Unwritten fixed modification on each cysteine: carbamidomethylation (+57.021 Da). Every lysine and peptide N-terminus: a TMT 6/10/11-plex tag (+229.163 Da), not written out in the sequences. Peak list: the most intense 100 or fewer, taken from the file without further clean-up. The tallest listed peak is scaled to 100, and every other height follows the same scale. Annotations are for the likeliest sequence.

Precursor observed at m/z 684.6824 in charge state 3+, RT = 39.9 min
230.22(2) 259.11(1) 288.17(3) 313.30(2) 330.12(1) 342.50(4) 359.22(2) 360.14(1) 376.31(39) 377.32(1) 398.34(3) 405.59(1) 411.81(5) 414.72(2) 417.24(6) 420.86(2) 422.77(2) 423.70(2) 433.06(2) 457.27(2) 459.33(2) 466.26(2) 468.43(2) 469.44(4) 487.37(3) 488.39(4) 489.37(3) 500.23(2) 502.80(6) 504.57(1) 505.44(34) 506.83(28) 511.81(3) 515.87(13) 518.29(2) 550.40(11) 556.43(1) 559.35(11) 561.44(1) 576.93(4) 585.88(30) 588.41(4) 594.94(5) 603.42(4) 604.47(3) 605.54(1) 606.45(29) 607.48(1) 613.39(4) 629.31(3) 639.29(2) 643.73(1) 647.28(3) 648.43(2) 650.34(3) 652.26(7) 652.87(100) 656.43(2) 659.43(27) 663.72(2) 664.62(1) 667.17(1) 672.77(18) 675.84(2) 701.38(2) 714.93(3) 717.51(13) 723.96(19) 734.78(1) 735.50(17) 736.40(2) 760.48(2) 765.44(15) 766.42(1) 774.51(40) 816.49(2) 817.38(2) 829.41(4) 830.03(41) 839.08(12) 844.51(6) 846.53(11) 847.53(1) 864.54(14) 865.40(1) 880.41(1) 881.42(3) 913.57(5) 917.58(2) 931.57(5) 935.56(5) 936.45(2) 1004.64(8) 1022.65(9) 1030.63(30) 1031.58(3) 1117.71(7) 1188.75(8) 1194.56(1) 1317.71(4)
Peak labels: 376.31: y1; 505.44: y2; 606.45: y3; 735.50: y4; 864.54: y5; 935.56: y6; 1022.65: y7; 398.34: b2; 469.44: b3; 613.39: b5; 844.51: b7; 931.57: b8; 466.26: b8²⁺; 1030.63: b9; 515.87: b9²⁺; 1117.71: b10; 559.35: b10²⁺; 1188.75: b11; 594.94: b11²⁺; 1317.71: b12; 659.43: b12²⁺; 723.96: b13²⁺; 774.51: b14²⁺; 839.08: b15²⁺; 487.37: y2-H2O; 488.39: y2-NH3; 588.41: y3-H2O; 717.51: y4-H2O; 846.53: y5-H2O; 917.58: y6-H2O; 1004.64: y7-H2O; 913.57: b8-H2O; 506.83: b9-H2O²⁺; 550.40: b10-H2O²⁺; 585.88: b11-H2O²⁺; 714.93: b13-H2O²⁺; 765.44: b14-H2O²⁺; 830.03: b15-H2O²⁺; 377.32: y1+i; 607.48: y3+i; 736.40: y4+i; 847.53: y5-H2O+i; 865.40: y5+i; 936.45: y6+i; 1031.58: b9+i
Peptide call: PAASGACSVSAEETEK 99%
Mods: only the fixed ones | Chemical formula: C79[13C]8H144N20[15N]2O32S | Error: +0.3 ppm | Intensity explained: 69% | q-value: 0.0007 | Species: Homo sapiens | Order taken from the database: P1-A2, S4-G5, A6-C7

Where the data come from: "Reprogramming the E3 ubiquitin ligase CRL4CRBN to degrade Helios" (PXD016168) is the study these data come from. Derived from Homo sapiens. Experimental condition: run type: fraction series; strain: Jurkat; material: cells; health: T-cell acute lymphoblastic leukemia cell line; time: 4 hours; tmt channels: vehicle (DMSO) x3, ALV1 1 µM, ALV2 1 µM; fraction: 18. Proteins were digested with trypsin. Instrument: Orbitrap Fusion Lumos, CID. MS2 resolution: low (0.5 m/z tolerance).